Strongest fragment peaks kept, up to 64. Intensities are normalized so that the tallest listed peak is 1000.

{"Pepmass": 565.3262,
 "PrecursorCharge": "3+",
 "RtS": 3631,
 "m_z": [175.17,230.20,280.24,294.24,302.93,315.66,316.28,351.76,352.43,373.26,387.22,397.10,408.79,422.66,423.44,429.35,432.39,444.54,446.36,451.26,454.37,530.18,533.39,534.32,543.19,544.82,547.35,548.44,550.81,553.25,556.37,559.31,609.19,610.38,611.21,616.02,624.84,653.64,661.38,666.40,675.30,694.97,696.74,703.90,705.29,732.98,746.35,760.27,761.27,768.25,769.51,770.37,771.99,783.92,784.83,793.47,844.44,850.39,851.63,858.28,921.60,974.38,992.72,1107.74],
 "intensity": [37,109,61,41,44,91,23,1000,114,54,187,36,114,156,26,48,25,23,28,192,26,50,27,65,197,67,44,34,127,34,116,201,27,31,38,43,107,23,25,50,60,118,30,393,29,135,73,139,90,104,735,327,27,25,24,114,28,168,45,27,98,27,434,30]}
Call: (tmt)-K(tmt)DAAGPSYTGLR
Assignment confidence: 99%
Modifications: a TMT 6/10/11-plex tag on the N-terminus and a TMT 6/10/11-plex tag on K1
Formula: C69[13C]8H126N18[15N]2O22
Calculated monoisotopic mass: 1692.9565 Da
Precursor error: +0.2 ppm
Backbone bonds with an ion: 9 of 11
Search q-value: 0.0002
Protein match: Ankyrin repeat protein (PAPYR_10338, A0ABQ8U654)
Location: 1492-1503
Explained peaks: 175.17 (y1); 351.76 (b2++); 387.22 (b3++); 422.66 (b4++); 429.35 (y4-NH3); 446.36 (y4); 451.26 (b5++); 543.19 (b7++); 624.84 (b8++); 694.97 (b10-H2O++); 703.90 (b10++); 760.27 (b11++); 793.47 (y7); 850.39 (y8); 921.60 (y9); 992.72 (y10); 1107.74 (y11)

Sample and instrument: Species: Paratrimastix pyriformis. Sample conditions: material: cells; tmt channels: differential centrifugation subcellular fractions (LOPIT). The proteins underwent trypsin digestion. MS instrument: Orbitrap Fusion | fragmentation: CID. Fragment m/z values are accurate only to about 0.5.